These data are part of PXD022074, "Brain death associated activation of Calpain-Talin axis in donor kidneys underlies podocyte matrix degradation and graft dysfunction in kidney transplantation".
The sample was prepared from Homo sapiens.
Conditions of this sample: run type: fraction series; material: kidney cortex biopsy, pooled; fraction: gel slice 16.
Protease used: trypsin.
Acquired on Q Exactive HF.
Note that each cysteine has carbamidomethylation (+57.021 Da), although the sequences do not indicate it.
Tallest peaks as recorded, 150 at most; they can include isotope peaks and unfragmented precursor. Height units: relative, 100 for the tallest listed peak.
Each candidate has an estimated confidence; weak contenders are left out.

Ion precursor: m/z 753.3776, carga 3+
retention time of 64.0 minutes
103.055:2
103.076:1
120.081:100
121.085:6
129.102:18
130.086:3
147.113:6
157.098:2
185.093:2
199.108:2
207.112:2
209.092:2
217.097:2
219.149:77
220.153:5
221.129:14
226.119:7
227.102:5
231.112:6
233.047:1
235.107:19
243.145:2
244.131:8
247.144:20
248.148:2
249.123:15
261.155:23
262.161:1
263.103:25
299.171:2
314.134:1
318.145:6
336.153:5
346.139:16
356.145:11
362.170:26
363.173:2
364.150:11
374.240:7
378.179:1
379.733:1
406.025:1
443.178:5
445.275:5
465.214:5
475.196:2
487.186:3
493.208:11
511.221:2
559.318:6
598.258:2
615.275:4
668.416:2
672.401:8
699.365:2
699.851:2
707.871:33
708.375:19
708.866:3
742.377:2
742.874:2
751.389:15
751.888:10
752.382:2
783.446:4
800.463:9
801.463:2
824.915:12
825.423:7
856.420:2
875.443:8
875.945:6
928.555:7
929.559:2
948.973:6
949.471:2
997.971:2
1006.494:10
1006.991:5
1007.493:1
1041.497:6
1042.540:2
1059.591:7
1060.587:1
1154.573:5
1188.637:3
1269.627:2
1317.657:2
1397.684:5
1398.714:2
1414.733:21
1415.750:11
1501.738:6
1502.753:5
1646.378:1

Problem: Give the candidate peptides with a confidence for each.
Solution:
  VFDFTFSPEEMKQLNALNK, probability 99%

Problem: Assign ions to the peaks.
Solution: 120.081 (imm F), 121.085 (imm F iso1), 129.102 (y1-H2O), 130.086 (y1-NH3), 147.113 (y1), 157.098 (internal SP-CO), 185.093 (internal SP), 199.108 (internal PE-CO), 207.112 (internal FS-CO), 209.092 (internal PE-H2O), 217.097 (internal FS-H2O), 219.149 (a2), 220.153 (a2 iso1), 221.129 (internal FT-CO), 227.102 (internal PE), 231.112 (internal FT-H2O), 235.107 (internal FS), 243.145 (y2-H2O), 244.131 (y2-NH3), 247.144 (b2), 248.148 (b2 iso1), 249.123 (internal FT), 261.155 (y2), 262.161 (y2 iso1), 263.103 (internal FD), 299.171 (internal LNA), 314.134 (internal SPE), 318.145 (internal TFS-H2O), 336.153 (internal TFS), 346.139 (internal DFT-H2O), 356.145 (internal PEE), 362.170 (b3), 363.173 (b3 iso1), 364.150 (internal DFT), 374.240 (y3), 443.178 (internal SPEE), 445.275 (y4), 487.186 (internal PEEM), 511.221 (internal FDFT), 559.318 (y5), 615.275 (internal PEEMK), 672.401 (y6), 699.365 (y12-NH3^2), 707.871 (y12^2), 708.375 (y12^2 iso1), 742.377 (y13-H2O^2), 742.874 (y13-H2O^2 iso1), 751.389 (y13^2), 751.888 (y13^2 iso1), 800.463 (y7), 801.463 (y7 iso1), 824.915 (y14^2), 825.423 (y14^2 iso1), 875.443 (y15^2), 875.945 (y15^2 iso1), 928.555 (y8), 929.559 (y8 iso1), 948.973 (y16^2), 949.471 (y16^2 iso1), 997.971 (y17-NH3^2), 1006.494 (y17^2), 1006.991 (y17^2 iso1), 1007.493 (y17^2 iso2), 1059.591 (y9), 1060.587 (y9 iso1), 1188.637 (y10), 1414.733 (y12)

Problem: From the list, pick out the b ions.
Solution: b2 and b3.

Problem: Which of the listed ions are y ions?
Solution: y1, y2, y3, y4, y5, y6, y7, y8, y9, y10, y12, y13, y14, y15, y16 and y17.

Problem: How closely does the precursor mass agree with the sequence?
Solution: From the calculated m/z, 753.3769, an error of +0.9 ppm follows.

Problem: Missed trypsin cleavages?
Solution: 1; cleavage was missed after K12.